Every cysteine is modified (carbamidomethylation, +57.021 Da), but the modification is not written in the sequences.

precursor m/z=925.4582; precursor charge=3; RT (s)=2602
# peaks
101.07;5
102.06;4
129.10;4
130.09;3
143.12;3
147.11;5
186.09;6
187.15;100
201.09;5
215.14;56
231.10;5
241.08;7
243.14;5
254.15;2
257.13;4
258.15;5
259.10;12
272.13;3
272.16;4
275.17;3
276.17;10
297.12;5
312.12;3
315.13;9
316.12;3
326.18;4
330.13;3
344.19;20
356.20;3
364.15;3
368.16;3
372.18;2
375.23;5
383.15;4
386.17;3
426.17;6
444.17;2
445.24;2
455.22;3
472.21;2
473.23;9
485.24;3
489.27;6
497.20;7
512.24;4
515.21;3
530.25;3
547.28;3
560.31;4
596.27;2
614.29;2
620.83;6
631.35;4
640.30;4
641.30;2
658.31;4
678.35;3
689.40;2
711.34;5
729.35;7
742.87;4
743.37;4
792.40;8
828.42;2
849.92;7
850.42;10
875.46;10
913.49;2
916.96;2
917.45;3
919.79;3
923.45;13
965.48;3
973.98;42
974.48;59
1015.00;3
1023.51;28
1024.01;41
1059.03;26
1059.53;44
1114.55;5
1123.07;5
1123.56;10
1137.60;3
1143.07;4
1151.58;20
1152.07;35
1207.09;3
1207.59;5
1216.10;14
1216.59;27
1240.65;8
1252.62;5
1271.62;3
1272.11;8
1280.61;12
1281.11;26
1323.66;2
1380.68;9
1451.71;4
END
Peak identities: y1 +K at 147.11; y3 +VE at 375.23; y4 +N at 489.27; y5 +A at 560.31; y6 +A at 631.35; y9 +GPQ at 913.49; y12 +GNR at 1240.65; y12²⁺ at 620.83; y13²⁺ +D at 678.35; y14²⁺ +E at 742.87; y15²⁺ +V at 792.40; y16²⁺ +D at 849.92; y17²⁺ +F at 923.45; y18²⁺ +T at 973.98; y19²⁺ +V at 1023.51; y20²⁺ +A at 1059.03; y23²⁺ +EGQ at 1216.10; y24²⁺ +E at 1280.61; b2 +TL at 215.14; b3 +E at 344.19; b4 +E at 473.23; b5 +G at 530.25; b6 +Q at 658.31; b7 +A at 729.35; b8 +V at 828.42; y1-H2O at 129.10; y1-NH3 at 130.09; y2-H2O at 258.15; y19-NH3²⁺ at 1015.00; y21-NH3²⁺ at 1114.55; y23-H2O²⁺ at 1207.09; y23-NH3²⁺ at 1207.59; y24-H2O²⁺ at 1271.62; y24-NH3²⁺ at 1272.11; b3-H2O at 326.18; b4-H2O at 455.22; b5-H2O at 512.24; b6-H2O at 640.30; b7-H2O at 711.34; a2 at 187.15; a4 at 445.24; precursor-NH3³⁺ at 919.79; int(GQ) at 186.09; int(EE-CO) at 231.10; int(EE-H2O) at 241.08; int(LE) at 243.14; int(AVT-H2O) at 254.15; int(GQA) at 257.13; int(EE) at 259.10; int(AVT) at 272.16; int(EGQ-H2O) at 297.12; int(EGQ) at 315.13; int(EEG) at 316.12; int(GQAV) at 356.20; int(TFD) at 364.15; int(LEE) at 372.18; int(EGQA) at 386.17; imm. Q at 101.07; imm. E at 102.06; y14²⁺ isotope at 743.37; y16²⁺ isotope at 850.42; y18²⁺ isotope at 974.48; y19²⁺ isotope at 1024.01; y20²⁺ isotope at 1059.53; y23²⁺ isotope at 1216.59; y24²⁺ isotope at 1281.11
Top candidate: TLEEGQAVTFDVEDGNRGPQAANVEK
Confidence: confident
PTMs: none
Calculated monoisotopic mass: 2773.3155 Da
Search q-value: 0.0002
From protein: Cold-shock protein (RAK27_16310, A0AAW9K9G6)
Residues: 40-65
Protein's organism: Carnobacterium maltaromaticum
Measured neutral mass: 2773.353 Da
Order not shown by the fragments: T1-L2, G15-R17, G18-Q20, V24-E25
Likely interfering peptide: EAEAAGADYVGESDLVQK/2 at m/z 926.44, with b2 at 201.09; y2 at 275.17; b3 at 330.13; b5 at 472.21; y6 at 689.40; y8 at 875.46; y10 at 1137.60; y11 at 1252.62; y12 at 1323.66; y13 at 1380.68; y14 at 1451.71

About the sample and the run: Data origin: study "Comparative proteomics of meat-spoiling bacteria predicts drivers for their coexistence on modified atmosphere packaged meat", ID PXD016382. Sample conditions: material: bacterial cells; medium: meat simulation medium; time: exponential growth phase. The proteins had been digested by trypsin. Fragmentation by HCD; spectra measured on Q Exactive HF-X.